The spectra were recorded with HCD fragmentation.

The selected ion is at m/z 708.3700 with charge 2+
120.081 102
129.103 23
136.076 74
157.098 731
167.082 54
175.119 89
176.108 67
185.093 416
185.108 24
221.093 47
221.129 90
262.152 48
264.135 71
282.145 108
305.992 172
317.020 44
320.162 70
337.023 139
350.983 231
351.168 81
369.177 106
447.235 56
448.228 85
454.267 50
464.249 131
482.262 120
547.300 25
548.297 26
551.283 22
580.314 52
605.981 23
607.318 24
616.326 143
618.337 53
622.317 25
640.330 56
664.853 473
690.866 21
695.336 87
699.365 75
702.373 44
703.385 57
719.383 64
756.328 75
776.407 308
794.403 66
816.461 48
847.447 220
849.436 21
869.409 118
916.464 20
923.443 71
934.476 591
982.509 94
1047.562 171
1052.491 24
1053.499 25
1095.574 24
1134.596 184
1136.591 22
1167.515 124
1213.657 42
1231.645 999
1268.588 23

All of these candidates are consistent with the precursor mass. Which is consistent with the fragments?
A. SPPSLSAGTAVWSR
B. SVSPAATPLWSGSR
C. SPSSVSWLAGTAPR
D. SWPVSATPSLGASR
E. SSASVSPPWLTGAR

The peptide is SPPSLSAGTAVWSR (A). Matching b and y ions: 19 for A, 3 for B, 5 for C, 3 for D and 3 for E.

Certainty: very strong, 99%
Ion assignments: 175.119 is y1, 262.152 is y2, 448.228 is y3, 547.300 is y4, 618.337 is y5, 719.383 is y6, 776.407 is y7, 847.447 is y8, 934.476 is y9, 1047.562 is y10, 1134.596 is y11, 1231.645 is y12, 616.326 is y12^2, 664.853 is y13^2, 185.093 is b2, 282.145 is b3, 369.177 is b4, 482.262 is b5, 640.330 is b7, 916.464 is y9-H2O, 607.318 is y12-H2O^2, 167.082 is b2-H2O, 264.135 is b3-H2O, 351.168 is b4-H2O, 464.249 is b5-H2O, 551.283 is b6-H2O, 622.317 is b7-H2O, 157.098 is a2, 454.267 is a5, 699.365 is precursor-H2O^2